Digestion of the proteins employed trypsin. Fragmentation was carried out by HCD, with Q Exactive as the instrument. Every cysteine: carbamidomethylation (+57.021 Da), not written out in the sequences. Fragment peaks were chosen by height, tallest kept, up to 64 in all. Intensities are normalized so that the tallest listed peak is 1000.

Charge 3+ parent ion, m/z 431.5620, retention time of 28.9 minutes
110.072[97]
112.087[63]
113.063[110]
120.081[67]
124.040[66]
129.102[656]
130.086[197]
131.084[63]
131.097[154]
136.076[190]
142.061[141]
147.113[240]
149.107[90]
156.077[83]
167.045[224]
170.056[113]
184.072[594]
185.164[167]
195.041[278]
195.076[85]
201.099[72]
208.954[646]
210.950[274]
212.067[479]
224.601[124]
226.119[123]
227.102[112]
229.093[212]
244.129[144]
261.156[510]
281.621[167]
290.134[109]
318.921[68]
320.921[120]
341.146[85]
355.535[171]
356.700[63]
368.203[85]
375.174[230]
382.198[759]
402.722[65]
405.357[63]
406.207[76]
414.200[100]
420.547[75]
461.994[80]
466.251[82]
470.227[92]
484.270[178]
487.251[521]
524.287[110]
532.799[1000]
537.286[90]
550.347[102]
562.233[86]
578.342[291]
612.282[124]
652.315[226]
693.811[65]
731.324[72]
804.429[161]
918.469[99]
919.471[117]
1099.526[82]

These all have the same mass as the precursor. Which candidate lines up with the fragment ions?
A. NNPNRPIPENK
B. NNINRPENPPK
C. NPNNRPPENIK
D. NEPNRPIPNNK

A. Matched b and y fragment ions: 8 for A, 3 for B, 2 for C and 5 for D.

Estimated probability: 99%
Marked peaks:
112.09	immonium R-NH3
129.10	y1-H2O
130.09	y1-NH3
131.08	y2++
147.11	y1
201.10	a2
212.07	b2-NH3
229.09	b2
244.13	y4++
261.16	y2
290.13	b5-NH3++
341.15	internal PEN
355.54	y9+++
368.20	internal PNR
470.23	y4-NH3
484.27	y8++
487.25	y4
524.29	y9-NH3++
532.80	y9++
578.34	internal PNRPI